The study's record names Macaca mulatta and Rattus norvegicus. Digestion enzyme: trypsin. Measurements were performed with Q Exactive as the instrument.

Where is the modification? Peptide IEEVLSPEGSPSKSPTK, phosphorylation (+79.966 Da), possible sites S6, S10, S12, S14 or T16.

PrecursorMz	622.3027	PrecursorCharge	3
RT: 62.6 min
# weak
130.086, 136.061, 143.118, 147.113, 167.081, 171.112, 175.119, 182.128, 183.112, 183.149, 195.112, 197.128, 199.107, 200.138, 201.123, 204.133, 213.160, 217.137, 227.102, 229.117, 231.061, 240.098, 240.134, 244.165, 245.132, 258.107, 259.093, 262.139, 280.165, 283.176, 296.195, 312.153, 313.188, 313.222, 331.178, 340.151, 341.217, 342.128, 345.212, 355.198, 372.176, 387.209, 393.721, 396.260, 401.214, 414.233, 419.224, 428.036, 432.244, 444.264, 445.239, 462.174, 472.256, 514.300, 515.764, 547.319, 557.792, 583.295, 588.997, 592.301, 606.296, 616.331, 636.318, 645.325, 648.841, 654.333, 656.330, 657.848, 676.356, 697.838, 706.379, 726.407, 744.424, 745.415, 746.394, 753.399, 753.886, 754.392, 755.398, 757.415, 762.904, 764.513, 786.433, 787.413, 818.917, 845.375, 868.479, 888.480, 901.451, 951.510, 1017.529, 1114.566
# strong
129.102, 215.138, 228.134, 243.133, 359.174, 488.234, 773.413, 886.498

The modified site is S6, giving IEEVLS(+79.97)PEGSPSKSPTK. Judged by y9 at 888.480, y10 at 1017.529 and y11 at 1114.566, the fit is to S6 and not to S10. With the modification on S6 there is a fit to y7 at 744.424, y9 at 888.480 and y10 at 1017.529; with it on S12 there is not. Putting the modification on S6 matches y7 at 744.424, y9 at 888.480 and y10 at 1017.529; putting it on S14 does not.

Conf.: 0.99
Ions assigned:
| m/z | ion |
|---|---|
| 147.11 | y1 |
| 345.21 | y3 |
| 432.24 | y4 |
| 744.42 | y7 |
| 888.48 | y9 |
| 1017.53 | y10 |
| 1114.57 | y11 |
| 557.79 | y11²⁺ |
| 697.84 | y13²⁺ |
| 243.13 | b2 |
| 372.18 | b3 |
| 129.10 | y1-H2O |
| 130.09 | y1-NH3 |
| 414.23 | y4-H2O |
| 726.41 | y7-H2O |
| 592.30 | y12-H3PO4²⁺ |
| 648.84 | y13-H3PO4²⁺ |
| 762.90 | y15-H3PO4²⁺ |
| 215.14 | a2 |
| 313.19 | internal-PSK |
Probable co-eluting peptide: GGIMLPEKSQGK [z=2] - y2 204.13, b3 228.13, b4 359.17, y4 419.22, b5 472.26, y5 547.32, y7 773.41, y8 886.50